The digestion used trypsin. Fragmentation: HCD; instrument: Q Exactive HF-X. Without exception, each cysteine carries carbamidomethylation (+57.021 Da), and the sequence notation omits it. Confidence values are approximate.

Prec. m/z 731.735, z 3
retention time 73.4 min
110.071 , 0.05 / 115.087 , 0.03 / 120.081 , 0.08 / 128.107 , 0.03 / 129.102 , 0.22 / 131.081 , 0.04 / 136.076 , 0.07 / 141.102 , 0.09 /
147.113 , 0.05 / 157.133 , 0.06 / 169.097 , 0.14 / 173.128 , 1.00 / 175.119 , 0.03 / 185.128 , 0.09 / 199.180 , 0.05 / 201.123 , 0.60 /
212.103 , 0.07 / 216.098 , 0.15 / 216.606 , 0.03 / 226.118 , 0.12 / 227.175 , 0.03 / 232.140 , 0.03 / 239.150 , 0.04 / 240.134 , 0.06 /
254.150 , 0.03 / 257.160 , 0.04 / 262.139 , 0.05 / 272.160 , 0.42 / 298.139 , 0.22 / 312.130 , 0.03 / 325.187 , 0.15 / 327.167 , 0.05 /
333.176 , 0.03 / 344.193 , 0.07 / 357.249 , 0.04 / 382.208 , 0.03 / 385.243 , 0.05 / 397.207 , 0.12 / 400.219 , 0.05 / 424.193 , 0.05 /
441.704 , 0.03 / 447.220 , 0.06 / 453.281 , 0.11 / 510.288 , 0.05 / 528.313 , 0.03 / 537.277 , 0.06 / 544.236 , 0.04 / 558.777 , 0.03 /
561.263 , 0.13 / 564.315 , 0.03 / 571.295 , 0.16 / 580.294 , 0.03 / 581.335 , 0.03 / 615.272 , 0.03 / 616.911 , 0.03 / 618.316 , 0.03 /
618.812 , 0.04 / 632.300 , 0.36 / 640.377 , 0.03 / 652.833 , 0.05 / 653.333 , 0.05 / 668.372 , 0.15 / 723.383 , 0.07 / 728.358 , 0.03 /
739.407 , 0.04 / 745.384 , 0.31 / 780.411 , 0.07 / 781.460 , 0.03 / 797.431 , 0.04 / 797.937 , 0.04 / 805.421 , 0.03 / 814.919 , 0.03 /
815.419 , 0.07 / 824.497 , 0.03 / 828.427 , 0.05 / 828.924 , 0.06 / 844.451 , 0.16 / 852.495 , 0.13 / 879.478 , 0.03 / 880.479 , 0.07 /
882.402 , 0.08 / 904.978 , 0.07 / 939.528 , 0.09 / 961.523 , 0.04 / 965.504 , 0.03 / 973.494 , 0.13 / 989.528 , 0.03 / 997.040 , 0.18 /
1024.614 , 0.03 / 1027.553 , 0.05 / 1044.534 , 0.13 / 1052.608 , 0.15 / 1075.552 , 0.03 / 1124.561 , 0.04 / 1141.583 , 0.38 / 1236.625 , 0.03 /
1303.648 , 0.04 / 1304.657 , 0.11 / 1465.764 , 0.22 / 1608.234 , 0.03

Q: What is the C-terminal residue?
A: Lysine (K)

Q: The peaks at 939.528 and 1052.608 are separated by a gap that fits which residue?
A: For a gap of 113.080, the match is leucine or isoleucine (L/I), with residue mass 113.084.

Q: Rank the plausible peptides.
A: TVALSQKPNIPAEVLANNADK (confidence 99%)

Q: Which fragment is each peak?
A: 147.113 is y1, 262.139 is y2, 333.176 is y3, 447.220 is y4, 561.263 is y5, 632.300 is y6, 745.384 is y7, 844.451 is y8, 973.494 is y9, 1044.534 is y10, 1141.583 is y11, 571.295 is y11^2+, 1465.764 is y14, 797.431 is y15^2+, 904.978 is y17^2+, 961.523 is y18^2+, 997.040 is y19^2+, 201.123 is b2, 272.160 is b3, 385.243 is b4, 939.528 is b9, 1052.608 is b10, 129.102 is y1-H2O, 544.236 is y5-NH3, 615.272 is y6-NH3, 728.358 is y7-NH3, 1124.561 is y11-NH3, 254.150 is b3-H2O, 173.128 is a2, 357.249 is a4, 1024.614 is a10, 141.102 is int(PA-CO), 157.133 is int(AL-CO), 169.097 is int(PA), 185.128 is int(AL), 212.103 is int(PN), 257.160 is int(QK), 298.139 is int(PAE), 325.187 is int(PNI), 344.193 is int(SQK), 397.207 is int(PAEV), 400.219 is int(ALSQ), 453.281 is int(KPNI), 510.288 is int(PAEVL), 797.937 is y15^2+ M+1
Looks chimeric with: TNAHLPSDSQLFVSLHNGPR/3 at m/z 730.71, with 175.119 is y1, 216.098 is b2, 424.193 is b4, 537.277 is b5, 580.294 is y5, 780.411 is y7, 879.478 is y8